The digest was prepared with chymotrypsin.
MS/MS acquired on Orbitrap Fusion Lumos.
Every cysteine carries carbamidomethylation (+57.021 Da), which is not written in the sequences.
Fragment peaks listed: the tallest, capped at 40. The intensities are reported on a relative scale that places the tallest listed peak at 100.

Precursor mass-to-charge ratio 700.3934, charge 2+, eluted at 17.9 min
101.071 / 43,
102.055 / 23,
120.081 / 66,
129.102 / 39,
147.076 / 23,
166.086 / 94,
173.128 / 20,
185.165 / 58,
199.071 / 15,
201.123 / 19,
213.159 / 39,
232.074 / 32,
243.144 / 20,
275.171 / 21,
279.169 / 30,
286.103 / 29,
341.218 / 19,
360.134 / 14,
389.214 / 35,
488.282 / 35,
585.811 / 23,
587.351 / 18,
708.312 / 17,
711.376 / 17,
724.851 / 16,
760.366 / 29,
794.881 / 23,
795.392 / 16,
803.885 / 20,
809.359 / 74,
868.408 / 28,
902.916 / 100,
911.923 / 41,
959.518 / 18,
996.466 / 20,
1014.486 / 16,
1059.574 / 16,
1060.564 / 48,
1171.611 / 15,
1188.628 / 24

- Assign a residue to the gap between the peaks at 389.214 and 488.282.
  Between the peaks lies a gap of 99.068, matching valine (V), for which the residue mass is 99.068.

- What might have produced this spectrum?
  - VLQTEELVVNKQ [0.99]

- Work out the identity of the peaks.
  101.071 immonium Q
102.055 immonium E
147.076 y1
185.165 a2
213.159 b2
275.171 y2
341.218 b3
389.214 y3
488.282 y4
587.351 y5
1059.574 y9